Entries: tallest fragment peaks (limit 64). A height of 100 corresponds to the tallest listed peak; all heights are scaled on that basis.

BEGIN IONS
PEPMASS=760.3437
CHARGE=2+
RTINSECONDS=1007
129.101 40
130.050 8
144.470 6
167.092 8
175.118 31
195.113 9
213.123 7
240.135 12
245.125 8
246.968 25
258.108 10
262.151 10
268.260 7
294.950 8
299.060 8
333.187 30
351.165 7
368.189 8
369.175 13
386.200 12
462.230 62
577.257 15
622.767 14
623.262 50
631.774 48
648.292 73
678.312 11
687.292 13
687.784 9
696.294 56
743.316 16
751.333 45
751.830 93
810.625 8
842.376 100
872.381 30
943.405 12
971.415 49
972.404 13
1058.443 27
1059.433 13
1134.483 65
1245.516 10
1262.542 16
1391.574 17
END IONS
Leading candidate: KEQYEH(cam)ADEASR
P(correct): 90%
Molecular formula: C62H94N20O25
Explained intensity: 83%
Bonds covered: 11 of 11
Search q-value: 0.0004
Protein match: Filensin (BFSP1, Q12934)
Position in protein: 12-23
Species: Homo sapiens
Observed mass: 1518.673 Da
Annotation:
m/z 175.118: y1
m/z 240.135: b2-H2O
m/z 245.125: y2-NH3
m/z 258.108: int EQ
m/z 262.151: y2
m/z 333.187: y3
m/z 368.189: b3-H2O
m/z 369.175: b3-NH3
m/z 386.200: b3
m/z 462.230: y4
m/z 577.257: y5
m/z 622.767: y10-H2O^2+
m/z 623.262: y10-NH3^2+
m/z 631.774: y10^2+
m/z 648.292: y6
m/z 678.312: b5
m/z 687.292: y11-H2O^2+
m/z 687.784: y11-NH3^2+
m/z 696.294: y11^2+
m/z 751.333: prec-H2O^2+
m/z 751.830: prec-NH3^2+
m/z 842.376: y7
m/z 872.381: b6
m/z 971.415: y8
m/z 1058.443: b8
m/z 1134.483: y9
m/z 1245.516: y10-NH3
m/z 1262.542: y10
m/z 1391.574: y11

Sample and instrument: Sample species: Homo sapiens. Sample details: material: lens fiber cells; extract: urea-insoluble fraction; lens region: outer nucleus. Enzyme used for proteolysis: trypsin. Fragmentation: HCD; instrument: Q Exactive.